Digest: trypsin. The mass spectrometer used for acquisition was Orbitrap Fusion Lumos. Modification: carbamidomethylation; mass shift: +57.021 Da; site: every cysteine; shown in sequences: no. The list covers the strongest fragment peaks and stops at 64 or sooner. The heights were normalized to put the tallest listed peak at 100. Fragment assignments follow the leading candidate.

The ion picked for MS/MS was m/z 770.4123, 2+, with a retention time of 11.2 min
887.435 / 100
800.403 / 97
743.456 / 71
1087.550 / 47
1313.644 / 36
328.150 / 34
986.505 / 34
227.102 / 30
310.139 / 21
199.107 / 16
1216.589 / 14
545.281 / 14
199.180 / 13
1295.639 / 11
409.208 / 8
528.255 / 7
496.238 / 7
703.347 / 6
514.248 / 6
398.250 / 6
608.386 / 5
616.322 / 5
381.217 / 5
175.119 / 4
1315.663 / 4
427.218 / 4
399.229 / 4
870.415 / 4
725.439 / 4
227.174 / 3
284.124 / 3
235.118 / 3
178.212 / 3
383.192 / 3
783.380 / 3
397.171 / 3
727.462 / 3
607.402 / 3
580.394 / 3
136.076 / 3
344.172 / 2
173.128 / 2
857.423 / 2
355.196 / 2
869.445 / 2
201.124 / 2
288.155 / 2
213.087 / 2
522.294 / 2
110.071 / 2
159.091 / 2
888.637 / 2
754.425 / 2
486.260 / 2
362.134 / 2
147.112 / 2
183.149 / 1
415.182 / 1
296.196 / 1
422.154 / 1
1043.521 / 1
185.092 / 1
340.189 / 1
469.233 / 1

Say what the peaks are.
175.119,y1 +R
545.281,y4 +PSW
616.322,y5 +A
703.347,y6 +S
800.403,y7 +P
887.435,y8 +S
986.505,y9 +V
1087.550,y10 +T
1216.589,y11 +E
1313.644,y12 +P
227.174,b2 +LL
344.172,y2-NH3
528.255,y4-NH3
783.380,y7-NH3
870.415,y8-NH3
1295.639,y12-H2O
199.180,a2
173.128,internal-TV-CO
185.092,internal-SP
199.107,internal-PE-CO
201.124,internal-TV
227.102,internal-PE
288.155,internal-TVS
310.139,internal-PET-H2O
328.150,internal-PET
427.218,internal-PETV
514.248,internal-PETVS
159.091,imm. W

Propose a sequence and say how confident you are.
LLPETVSPSAPSWR
Est. probability: 99%